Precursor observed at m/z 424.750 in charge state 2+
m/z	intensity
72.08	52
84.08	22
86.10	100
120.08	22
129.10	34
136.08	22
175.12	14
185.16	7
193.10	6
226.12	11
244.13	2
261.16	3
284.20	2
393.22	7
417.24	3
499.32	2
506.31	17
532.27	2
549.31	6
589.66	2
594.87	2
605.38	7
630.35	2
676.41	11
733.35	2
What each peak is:
ion	m/z
imm(V)	72.08
imm(L/I)	86.10
imm(F)	120.08
y1	175.12
b3-H2O	226.12
b3	244.13
int(AVL)	284.20
y3	393.22
y4	506.31
y5	605.38
y6	676.41
Leading candidate: ATAVLFAR, 90%
Molecular formula: C39H65N11O10
Calculated mass: 847.4916 Da
Share of listed intensity explained: 68%
Species: Caenorhabditis elegans
Precursor neutral mass: 847.485 Da

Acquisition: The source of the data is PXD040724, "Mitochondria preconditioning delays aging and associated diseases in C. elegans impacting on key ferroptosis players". The sample under study is from Caenorhabditis elegans. Experimental condition: material: whole worms; extract: tryptic digest of worm lysate. Protein cleavage by trypsin. The mass spectrometer used for acquisition was Q Exactive.